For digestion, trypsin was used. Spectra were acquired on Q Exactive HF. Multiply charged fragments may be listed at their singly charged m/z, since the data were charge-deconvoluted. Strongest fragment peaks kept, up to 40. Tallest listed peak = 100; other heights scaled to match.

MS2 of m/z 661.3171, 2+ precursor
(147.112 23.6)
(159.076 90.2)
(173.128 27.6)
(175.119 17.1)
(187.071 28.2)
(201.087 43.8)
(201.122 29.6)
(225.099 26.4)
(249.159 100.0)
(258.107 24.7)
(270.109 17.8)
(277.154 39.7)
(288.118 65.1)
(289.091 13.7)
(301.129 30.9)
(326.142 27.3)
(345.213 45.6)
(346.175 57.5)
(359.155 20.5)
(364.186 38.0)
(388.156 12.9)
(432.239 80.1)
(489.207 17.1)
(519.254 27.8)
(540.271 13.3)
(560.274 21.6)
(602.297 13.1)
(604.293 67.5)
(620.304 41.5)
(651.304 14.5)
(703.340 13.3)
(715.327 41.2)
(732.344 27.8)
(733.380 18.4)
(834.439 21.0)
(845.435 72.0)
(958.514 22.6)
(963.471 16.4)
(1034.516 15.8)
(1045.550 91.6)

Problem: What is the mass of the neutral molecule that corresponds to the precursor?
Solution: The neutral mass is 1320.620 Da, from (m/z − 1.00728) × 2.

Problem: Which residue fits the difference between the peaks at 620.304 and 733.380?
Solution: They sit 113.076 apart, and that matches leucine or isoleucine (L/I) (residue mass 113.084).

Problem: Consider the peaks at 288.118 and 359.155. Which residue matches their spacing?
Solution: Peak-to-peak difference 71.037; matches alanine (A), residue mass 71.037.

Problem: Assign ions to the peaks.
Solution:
mz,ion
519.254,y4+
620.304,y5+ +T
733.380,y6+ +I
834.439,y7+ +T
963.471,y8+ +E
1034.516,y9+ +A
159.076,b2+ +TG
288.118,b3+ +E
359.155,b4+ +A
277.154,y2-H2O+
602.297,y5-H2O+
270.109,b3-H2O+
258.107,internal GEA
489.207,internal TSHY

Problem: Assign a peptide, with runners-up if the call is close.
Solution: TGEAETITSHYL, near certain, 99%

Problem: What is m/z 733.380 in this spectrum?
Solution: m/z 733.380 is assigned as y6+, that is, the last 6 residues (ITSHYL), charge 1+.

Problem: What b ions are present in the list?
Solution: b2, b3 and b4.

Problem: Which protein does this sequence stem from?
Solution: ER lumen protein-retaining receptor 1 (KDELR1, P24390), residues 141 to 152.